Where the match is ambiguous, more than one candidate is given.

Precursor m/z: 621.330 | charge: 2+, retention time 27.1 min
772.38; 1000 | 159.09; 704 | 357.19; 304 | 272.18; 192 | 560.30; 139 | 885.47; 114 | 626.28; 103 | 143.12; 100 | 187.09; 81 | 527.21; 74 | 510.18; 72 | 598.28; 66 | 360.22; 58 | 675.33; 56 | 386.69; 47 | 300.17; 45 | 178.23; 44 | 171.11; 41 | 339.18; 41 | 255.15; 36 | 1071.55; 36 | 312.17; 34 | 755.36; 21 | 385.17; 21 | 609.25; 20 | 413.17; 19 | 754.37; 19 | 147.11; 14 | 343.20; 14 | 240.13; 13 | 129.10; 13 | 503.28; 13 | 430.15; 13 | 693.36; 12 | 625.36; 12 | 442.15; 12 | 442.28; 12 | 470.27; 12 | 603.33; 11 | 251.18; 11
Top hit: GIWIPDGE[Methyl]NVK (0.90)
Calculated mass: 1240.6452 Da
Matched intensity: 87%
Bonds covered: 8 of 10
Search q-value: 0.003
Protein match: Receptor tyrosine-protein kinase erbB-2 (ERBB2, P04626)
Protein positions: 737-747
Organism: Homo sapiens
Precursor neutral mass: 1240.645 Da
Fragment matches:
- 129.10: y1-H2O
- 143.12: a2
- 147.11: y1
- 159.09: immonium W
- 171.11: b2
- 272.18: internal IW-CO
- 300.17: internal IW
- 339.18: b3-H2O
- 343.20: y3-NH3
- 357.19: b3
- 360.22: y3
- 386.69: y7^2+
- 413.17: internal PDGE[Methyl]
- 430.15: internal DGE[Methyl]N
- 470.27: b4
- 503.28: y4
- 527.21: internal PDGE[Methyl]N
- 560.30: y5
- 626.28: internal PDGE[Methyl]NV
- 675.33: y6
- 754.37: y7-H2O
- 755.36: y7-NH3
- 772.38: y7
- 885.47: y8
- 1071.55: y9

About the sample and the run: The analysed material came from Homo sapiens. The digest was prepared with trypsin. The spectra come from Orbitrap Fusion, and fragmentation was by HCD.